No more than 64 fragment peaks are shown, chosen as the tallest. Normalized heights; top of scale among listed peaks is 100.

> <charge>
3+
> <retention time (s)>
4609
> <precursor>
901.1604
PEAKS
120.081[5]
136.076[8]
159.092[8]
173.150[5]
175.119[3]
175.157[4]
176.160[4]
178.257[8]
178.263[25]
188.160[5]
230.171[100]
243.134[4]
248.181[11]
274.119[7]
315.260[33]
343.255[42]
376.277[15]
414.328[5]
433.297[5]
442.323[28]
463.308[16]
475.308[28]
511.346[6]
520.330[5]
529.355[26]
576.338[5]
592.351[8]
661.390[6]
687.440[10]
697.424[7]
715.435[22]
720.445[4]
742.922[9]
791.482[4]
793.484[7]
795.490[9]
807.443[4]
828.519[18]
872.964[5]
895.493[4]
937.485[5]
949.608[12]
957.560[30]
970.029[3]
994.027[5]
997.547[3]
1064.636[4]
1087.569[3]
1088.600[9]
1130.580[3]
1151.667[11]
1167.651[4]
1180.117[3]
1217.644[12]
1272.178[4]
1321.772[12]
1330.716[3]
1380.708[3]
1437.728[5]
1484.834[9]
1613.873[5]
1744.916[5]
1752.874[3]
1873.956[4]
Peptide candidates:
1. [TMT6plex]-IVSWLEMEYGLSDK[TMT6plex]ESK[TMT6plex] (confidence 0.99)
Mods: a TMT 6/10/11-plex tag on the N-terminus, a TMT 6/10/11-plex tag on K14 and a TMT 6/10/11-plex tag on K17
Formula: C114[13C]12H200N23[15N]3O36S
Theoretical neutral mass: 2700.4653 Da
Error: -2.2 ppm
Peak labels:
| m/z | ion |
|---|---|
| 230.171 | intact tag |
| 343.255 | b_1 |
| 315.260 | a_1 |
| 957.560 | b_6 |
| 475.308 | y_4 2+ |
| 442.323 | b_2 |
| 529.355 | b_3 |
| 715.435 | b_4 |
| 828.519 | b_5 |
| 463.308 | y_2 |
| 376.277 | y_1 |
| 949.608 | y_4 |
| 1217.644 | b_8 |
| 1321.772 | y_8 |
| 1151.667 | y_6 |
| 687.440 | a_4 |
| 742.922 | y_9 2+ |
| 1088.600 | b_7 |
| 1484.834 | y_9 |
| 592.351 | y_3 |
| 159.092 | immonium W |
| 136.076 | immonium Y |
| 697.424 | b_4-H2O |
| 274.119 | SW internal |
| 661.390 | y_8 2+ |
| 511.346 | b_3-H2O |
| 576.338 | y_6 2+ |
| 937.485 | y_12 2+ |
| 1744.916 | y_11 |
| 994.027 | y_13 2+ |
| 414.328 | a_2 |
| 872.964 | y_11 2+ |
| 1437.728 | b_10 |
| 1613.873 | y_10 |
| 895.493 | precursor-NH3 3+ |
| 1064.636 | y_5 |
| 1873.956 | y_12 |
| 243.134 | LE internal |
| 807.443 | y_10 2+ |
| 1180.117 | y_16 2+ |
| 1380.708 | b_9 |
| 1752.874 | b_13 |
| 1130.580 | y_15 2+ |

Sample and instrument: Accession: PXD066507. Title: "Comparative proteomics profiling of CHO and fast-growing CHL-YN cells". Source organism: Cricetulus griseus. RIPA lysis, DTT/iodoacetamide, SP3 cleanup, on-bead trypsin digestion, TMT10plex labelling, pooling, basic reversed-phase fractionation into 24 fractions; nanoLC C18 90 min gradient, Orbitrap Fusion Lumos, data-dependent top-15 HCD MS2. Recorded for this sample: tmt channels: CHO-K1-IgG cells, CHL-YN-IgG cells, lung tissue (triplicates); fraction: 24. The digest was prepared with trypsin. Mass spectrometer: Orbitrap Fusion Lumos. Fragmentation method: HCD.